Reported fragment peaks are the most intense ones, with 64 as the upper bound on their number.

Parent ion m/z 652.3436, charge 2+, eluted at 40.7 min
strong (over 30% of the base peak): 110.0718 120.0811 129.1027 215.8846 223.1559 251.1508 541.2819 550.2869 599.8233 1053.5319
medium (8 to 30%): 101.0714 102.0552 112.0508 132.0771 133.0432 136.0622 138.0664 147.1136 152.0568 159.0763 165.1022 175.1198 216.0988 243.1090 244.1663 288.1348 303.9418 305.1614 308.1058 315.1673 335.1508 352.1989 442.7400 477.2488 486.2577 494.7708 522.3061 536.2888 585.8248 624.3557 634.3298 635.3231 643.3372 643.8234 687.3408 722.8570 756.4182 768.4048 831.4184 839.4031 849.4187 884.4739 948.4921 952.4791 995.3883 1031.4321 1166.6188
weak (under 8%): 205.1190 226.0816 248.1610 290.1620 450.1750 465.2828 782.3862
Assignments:
Imm-Q: 101.0714
Imm-H: 110.0718
y2: 205.1190
internal QS: 216.0988
a2: 223.1559
b2: 251.1508
y3-H2O: 315.1673
b3: 352.1989
b8++: 442.7400
b4: 465.2828
b9-H2O++: 477.2488
b9++: 486.2577
b5: 522.3061
b10-H2O++: 541.2819
b10++: 550.2869
b11++: 599.8233
parent-H2O++: 643.3372
parent-NH3++: 643.8234
b7: 756.4182
y7: 782.3862
y8: 839.4031
b8: 884.4739
y9: 952.4791
y10: 1053.5319
y11: 1166.6188
Proposed peptides:
1. HITLGPHQSQVS - 0.99
PTMs: none
Elemental formula: C56H90N18O18
Theoretical neutral mass: 1302.6680 Da
Mass error: +3.5 ppm
Backbone bonds with an ion: 10 of 11
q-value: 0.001
Source protein: Synemin (Synm, Q70IV5)
Position in protein: 1171-1182
Peptide ends: one end was not made by the enzyme

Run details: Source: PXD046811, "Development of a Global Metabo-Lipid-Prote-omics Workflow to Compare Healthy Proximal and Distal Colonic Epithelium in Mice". Source organism: Mus musculus. Sample conditions: genotype: wild type; health: healthy. Digested with trypsin. Run on Q Exactive HF-X, fragmented with HCD.